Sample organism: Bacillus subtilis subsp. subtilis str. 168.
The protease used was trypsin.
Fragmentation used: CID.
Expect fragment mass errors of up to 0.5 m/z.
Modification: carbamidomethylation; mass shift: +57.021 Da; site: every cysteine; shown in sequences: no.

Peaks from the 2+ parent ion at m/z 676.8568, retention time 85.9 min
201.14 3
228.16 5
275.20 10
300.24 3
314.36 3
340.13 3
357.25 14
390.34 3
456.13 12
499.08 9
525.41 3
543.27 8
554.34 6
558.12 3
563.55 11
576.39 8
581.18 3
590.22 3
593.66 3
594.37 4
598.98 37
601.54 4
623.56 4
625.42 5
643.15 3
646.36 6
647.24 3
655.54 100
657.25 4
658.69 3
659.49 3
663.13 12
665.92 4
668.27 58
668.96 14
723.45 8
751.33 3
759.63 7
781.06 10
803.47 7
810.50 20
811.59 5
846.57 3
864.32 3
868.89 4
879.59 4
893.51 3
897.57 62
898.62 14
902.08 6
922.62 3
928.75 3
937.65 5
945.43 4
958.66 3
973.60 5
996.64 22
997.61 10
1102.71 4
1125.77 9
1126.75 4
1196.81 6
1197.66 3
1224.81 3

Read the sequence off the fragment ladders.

The precursor m/z of 676.8568 at charge 2+ translates to a neutral mass of 1351.699 Da.

y series, C-terminal residue first, counted from water plus a proton (19.018):
y2 275.20: +256.18 = a mass that would fit K/Q + K/Q
y3 390.34: +115.14 = D
y? 576.39: +186.05 = a gap (could be W, or A + D, or E + G, or S + V, in either order)
y? 723.45: +147.06 = F
y? 810.50: +87.05 = S
y? 897.57: +87.07 = S
y? 996.64: +99.07 = V
y? 1125.77: +129.13 = E
y? 1196.81: +71.04 = A
From the end of the y ladder to the whole peptide (MH+): 155.90 = a gap (could be R, or G + V, in either order)

b ladder, read from the N-terminal end, beginning with a proton (1.007):
b2 228.16: +227.15 = a gap (could be A + R, or K/Q + V, or L/I + N, in either order)
b3 357.25: +129.09 = E
b4 456.13: +98.88 = V
b5 543.27: +87.14 = S
b? 864.32: +321.05 = an unassigned stretch

b 864.32 plus y 576.39 differs from the neutral mass plus two protons by 87.00 = S
b 864.32 plus y 390.34 differs from the neutral mass plus two protons by 99.05 = V

Together the steps give {155.90}AEVSSFSVD{256.18}, with each open stretch written as its mass.

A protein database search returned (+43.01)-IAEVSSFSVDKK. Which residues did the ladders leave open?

(+43.01)-I accounts for the 155.90 gap (calc. 156.090).
KK accounts for the 256.18 gap (calc. 256.190).
The whole peptide comes to 1351.698 Da, against 1351.699 measured.

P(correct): 0.85
Ions assigned:
- 228.16: b2
- 275.20: y2
- 357.25: b3
- 390.34: y3
- 456.13: b4
- 499.08: y9++
- 525.41: b5-H2O
- 543.27: b5
- 563.55: y10++
- 576.39: y5
- 598.98: y11++
- 668.27: p-H2O++
- 723.45: y6
- 810.50: y7
- 811.59: y7 13C
- 846.57: b8-H2O
- 864.32: b8
- 879.59: y8-H2O
- 897.57: y8
- 898.62: y8 13C
- 945.43: b9-H2O
- 996.64: y9
- 997.61: y9 13C
- 1125.77: y10
- 1126.75: y10 13C
- 1196.81: y11
- 1197.66: y11 13C